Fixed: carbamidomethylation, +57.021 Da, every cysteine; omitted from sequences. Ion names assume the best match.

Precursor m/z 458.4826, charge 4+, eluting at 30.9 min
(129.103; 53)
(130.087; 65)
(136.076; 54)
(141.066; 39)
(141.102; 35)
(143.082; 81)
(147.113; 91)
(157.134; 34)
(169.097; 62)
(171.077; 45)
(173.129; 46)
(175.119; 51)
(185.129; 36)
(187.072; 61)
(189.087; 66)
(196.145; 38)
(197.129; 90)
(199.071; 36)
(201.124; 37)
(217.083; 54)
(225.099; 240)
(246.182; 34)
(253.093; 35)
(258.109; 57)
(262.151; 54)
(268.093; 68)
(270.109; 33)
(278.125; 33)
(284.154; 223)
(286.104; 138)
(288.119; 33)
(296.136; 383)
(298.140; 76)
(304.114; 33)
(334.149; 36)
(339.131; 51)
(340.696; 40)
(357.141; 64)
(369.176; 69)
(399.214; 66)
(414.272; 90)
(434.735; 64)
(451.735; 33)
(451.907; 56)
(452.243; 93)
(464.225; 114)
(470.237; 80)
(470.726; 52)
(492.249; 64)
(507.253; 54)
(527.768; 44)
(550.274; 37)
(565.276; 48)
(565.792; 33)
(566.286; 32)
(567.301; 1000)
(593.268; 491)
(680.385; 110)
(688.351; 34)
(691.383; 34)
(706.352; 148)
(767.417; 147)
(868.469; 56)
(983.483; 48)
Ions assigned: 567.301 (y5), 593.268 (b6), 296.136 (b3), 225.099 (b2), 284.154 (y5++), 706.352 (b7), 767.417 (y7), 286.104 (internal-DTS-H2O), 464.225 (b5), 680.385 (y6), 143.082 (internal-AA), 298.140 (internal-PAE), 369.176 (internal-APAE), 189.087 (internal-TS), 399.214 (y3), 492.249 (y9++), 434.735 (y8++), 169.097 (internal-AP), 187.072 (internal-AD), 258.109 (internal-AAD), 868.469 (y8), 217.083 (internal-DT), 262.151 (y2), 175.119 (y1), 983.483 (y9), 565.276 (a6), 173.129 (internal-SL-CO), 171.077 (internal-TS-H2O), 527.768 (y10++), 340.696 (y6++), 201.124 (internal-SL), 550.274 (y5-NH3), 199.071 (internal-DT-H2O), 185.129 (internal-IA), 141.102 (internal-AP-CO), 157.134 (internal-IA-CO), 278.125 (b3-H2O), 304.114 (internal-DTS), 288.119 (internal-ADT), 270.109 (internal-ADT-H2O)
Candidate sequences:
1) SHAPAEIAADTSLPAHSR [99%]
Chemical formula: C77H123N25O27 | Precursor mass error: -0.4 ppm | Bonds covered: 14 of 17 | Taxon: Paracoccus denitrificans | Order not shown by the fragments: S1-H2, P4-A5, P14-A15

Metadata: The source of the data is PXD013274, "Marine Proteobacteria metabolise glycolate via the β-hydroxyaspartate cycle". The sample under study is from Paracoccus denitrificans PD1222. The sample: strain: PD1222; material: cells; time: mid-exponential phase; extract: SDS lysate, tryptic peptides (SP3). The sample was digested using trypsin. Data were collected on Q Exactive.